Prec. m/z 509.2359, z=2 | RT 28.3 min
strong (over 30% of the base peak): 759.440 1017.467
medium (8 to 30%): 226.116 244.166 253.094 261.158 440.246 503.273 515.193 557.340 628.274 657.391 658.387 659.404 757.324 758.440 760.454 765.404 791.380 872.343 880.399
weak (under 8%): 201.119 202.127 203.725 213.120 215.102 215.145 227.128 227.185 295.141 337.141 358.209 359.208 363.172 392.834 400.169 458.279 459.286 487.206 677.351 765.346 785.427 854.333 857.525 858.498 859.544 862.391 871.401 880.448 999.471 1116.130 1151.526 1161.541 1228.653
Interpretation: HDFDLENK (99%)
Mods: none | Formula: C44H64N12O16 | Mass error: +0.9 ppm | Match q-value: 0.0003 | Observed mass: 1016.457 Da | Order not shown by the fragments: N7-K8
Interpreted peaks:
253.094	b(2)
261.158	y(2)
400.169	b(3)
503.273	y(4)
515.193	b(4)
628.274	b(5)
757.324	b(6)
854.333	b(7)-NH3
862.391	y(7)-H2O
880.399	y(7)
1017.467	parent

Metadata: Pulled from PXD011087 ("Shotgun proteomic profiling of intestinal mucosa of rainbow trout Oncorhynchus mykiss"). The sample was sourced from Oncorhynchus mykiss. Rainbow trout were bath-exposed to Yersinia ruckeri biotype 1 (CSF007-82) or biotype 2 (A7959-11), or mock-exposed to sterile broth, and the posterior intestinal mucosa was sampled to profile proteome changes. Pools of three fish form three biological replicates per group; these runs are the information-dependent acquisition runs at 3 days post exposure. The sample: material: posterior intestinal mucosa; treatment: mock exposure (sterile tryptic soya broth); time: 3 days post exposure; extract: FASP tryptic digest. Digestion: trypsin. Which instrument? TripleTOF 5600.